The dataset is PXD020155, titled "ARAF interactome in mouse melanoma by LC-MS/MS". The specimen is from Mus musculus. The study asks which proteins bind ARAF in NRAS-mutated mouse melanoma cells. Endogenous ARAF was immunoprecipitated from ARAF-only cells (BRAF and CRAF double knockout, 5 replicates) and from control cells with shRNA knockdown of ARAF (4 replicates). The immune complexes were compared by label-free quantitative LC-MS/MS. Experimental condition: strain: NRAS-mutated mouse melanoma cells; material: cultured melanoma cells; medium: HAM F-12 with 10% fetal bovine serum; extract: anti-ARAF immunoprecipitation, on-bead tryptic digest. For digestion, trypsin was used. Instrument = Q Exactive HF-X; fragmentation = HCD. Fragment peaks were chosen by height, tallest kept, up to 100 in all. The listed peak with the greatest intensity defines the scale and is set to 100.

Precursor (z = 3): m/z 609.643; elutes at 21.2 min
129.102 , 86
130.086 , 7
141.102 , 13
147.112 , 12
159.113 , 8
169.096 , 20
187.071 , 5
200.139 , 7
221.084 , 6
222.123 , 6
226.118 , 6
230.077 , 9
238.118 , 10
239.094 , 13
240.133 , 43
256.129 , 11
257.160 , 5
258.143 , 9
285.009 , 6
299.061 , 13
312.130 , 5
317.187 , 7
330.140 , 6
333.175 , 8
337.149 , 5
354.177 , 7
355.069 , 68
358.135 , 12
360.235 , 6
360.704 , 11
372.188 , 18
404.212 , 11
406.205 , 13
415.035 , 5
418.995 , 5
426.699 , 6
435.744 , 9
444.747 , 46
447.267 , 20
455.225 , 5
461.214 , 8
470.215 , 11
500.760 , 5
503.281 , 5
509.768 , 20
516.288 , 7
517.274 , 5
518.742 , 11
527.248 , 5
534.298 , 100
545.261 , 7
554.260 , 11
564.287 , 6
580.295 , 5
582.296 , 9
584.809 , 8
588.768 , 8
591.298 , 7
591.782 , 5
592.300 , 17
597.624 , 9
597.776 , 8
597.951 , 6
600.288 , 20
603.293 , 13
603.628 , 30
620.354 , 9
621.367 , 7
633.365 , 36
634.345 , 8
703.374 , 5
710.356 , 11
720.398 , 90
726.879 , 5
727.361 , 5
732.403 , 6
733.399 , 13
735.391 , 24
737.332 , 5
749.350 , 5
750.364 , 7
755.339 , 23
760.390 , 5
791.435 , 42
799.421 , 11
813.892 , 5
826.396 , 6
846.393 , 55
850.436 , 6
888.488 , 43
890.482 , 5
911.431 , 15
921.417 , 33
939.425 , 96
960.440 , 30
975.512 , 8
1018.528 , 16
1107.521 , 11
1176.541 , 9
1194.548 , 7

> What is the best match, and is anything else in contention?
GGDGAPRGSPSPASVSSGRK (confidence 0.99)

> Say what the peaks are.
{"y1-H2O": 129.10, "y1-NH3": 130.09, "int. AP-CO": 141.10, "y1": 147.11, "int. AP": 169.10, "int. GAP": 226.12, "b3": 230.08, "int. SPA-H2O": 238.12, "int. ASV-H2O": 240.13, "int. SPA": 256.13, "int. ASV": 258.14, "y6 2+": 317.19, "a5": 330.14, "b5": 358.14, "y3": 360.24, "y7 2+": 360.70, "b10 2+": 426.70, "y9-H2O 2+": 435.74, "y9 2+": 444.75, "y4": 447.27, "b11-H2O 2+": 461.21, "b11 2+": 470.22, "y5-H2O": 516.29, "y5-NH3": 517.27, "b12 2+": 518.74, "y5": 534.30, "b13-H2O 2+": 545.26, "b13 2+": 554.26, "int. PRGSPS": 582.30, "b14-H2O 2+": 588.77, "b14 2+": 597.78, "y6": 633.37, "y7-NH3": 703.37, "y7": 720.40, "y15-NH3 2+": 726.88, "y15 2+": 735.39, "b9-H2O": 737.33, "b9": 755.34, "y8": 791.44, "y17 2+": 799.42, "y9": 888.49, "a11": 911.43, "b11-H2O": 921.42, "b11": 939.43, "y10": 975.51, "b13": 1107.52, "b14-H2O": 1176.54, "b14": 1194.55}

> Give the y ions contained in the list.
y1, y3, y4, y5, y6, y7, y8, y9, y10, y15 and y17.